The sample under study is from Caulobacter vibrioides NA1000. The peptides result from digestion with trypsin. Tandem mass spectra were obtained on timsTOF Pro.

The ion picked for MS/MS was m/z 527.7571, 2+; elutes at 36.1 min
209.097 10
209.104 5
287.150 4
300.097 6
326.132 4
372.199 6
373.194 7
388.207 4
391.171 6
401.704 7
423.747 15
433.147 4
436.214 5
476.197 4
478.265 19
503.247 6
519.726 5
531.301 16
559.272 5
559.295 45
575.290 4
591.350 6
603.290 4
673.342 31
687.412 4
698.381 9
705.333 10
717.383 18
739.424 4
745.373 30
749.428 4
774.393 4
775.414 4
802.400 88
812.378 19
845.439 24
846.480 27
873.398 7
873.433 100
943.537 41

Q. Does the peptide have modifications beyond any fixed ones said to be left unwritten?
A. No reportable modification.

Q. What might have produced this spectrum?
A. SRPAFWGAY, 90%

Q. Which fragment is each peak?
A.
b5+	559.295
b6+	745.373
b6++	373.194
b7+	802.400
b7++	401.704
b8+	873.433
a5+	531.301
a6+	717.383
a8+	845.439

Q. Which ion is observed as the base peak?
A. The ion b8+ accounts for m/z 873.433: the first 8 residues (SRPAFWGA), charge 1+.

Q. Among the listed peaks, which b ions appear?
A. b5, b6, b7 and b8.

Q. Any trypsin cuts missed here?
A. Missed sites: 0.